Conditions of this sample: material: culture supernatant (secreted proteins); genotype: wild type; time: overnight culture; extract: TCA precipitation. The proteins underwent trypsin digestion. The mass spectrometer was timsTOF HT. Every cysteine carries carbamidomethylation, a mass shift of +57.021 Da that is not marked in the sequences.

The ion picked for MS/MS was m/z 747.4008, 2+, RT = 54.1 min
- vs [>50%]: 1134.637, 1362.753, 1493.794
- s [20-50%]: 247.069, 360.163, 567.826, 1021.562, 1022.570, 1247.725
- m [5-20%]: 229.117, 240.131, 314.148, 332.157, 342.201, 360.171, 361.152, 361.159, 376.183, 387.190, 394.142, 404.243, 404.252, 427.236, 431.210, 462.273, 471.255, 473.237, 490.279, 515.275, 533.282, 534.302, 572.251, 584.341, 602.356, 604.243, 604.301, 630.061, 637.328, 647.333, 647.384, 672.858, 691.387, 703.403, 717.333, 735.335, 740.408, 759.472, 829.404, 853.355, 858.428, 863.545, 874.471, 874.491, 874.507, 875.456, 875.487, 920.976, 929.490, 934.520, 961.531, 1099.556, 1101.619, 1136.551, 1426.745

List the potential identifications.
MDIIFDLIEKEK
Est. probability: 99%

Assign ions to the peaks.
| m/z | ion |
|---|---|
| 1493.79 | prec |
| 1362.75 | y11 |
| 1134.64 | y9 |
| 1022.57 | y8 M+1 |
| 1021.56 | y8 |
| 1247.73 | y10 |
| 567.83 | y9²⁺ |
| 360.16 | b3 |
| 473.24 | b4 |
| 332.16 | a3 |
| 735.34 | b6 |
| 404.25 | y3 |
| 759.47 | y6 |
| 515.28 | y4-H2O |
| 717.33 | b6-H2O |
| 342.20 | internal DII |
| 874.49 | y7 |
| 387.19 | internal EKE |
| 533.28 | y4 |

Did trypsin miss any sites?
1 altogether: after K10.

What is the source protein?
Serine hydroxymethyltransferase (glyA, A0A3M7LB75), residues 1 to 12.

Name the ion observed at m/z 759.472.
The ion observed at m/z 759.472 is y6. It represents the last 6 residues (LIEKEK), charge 1+.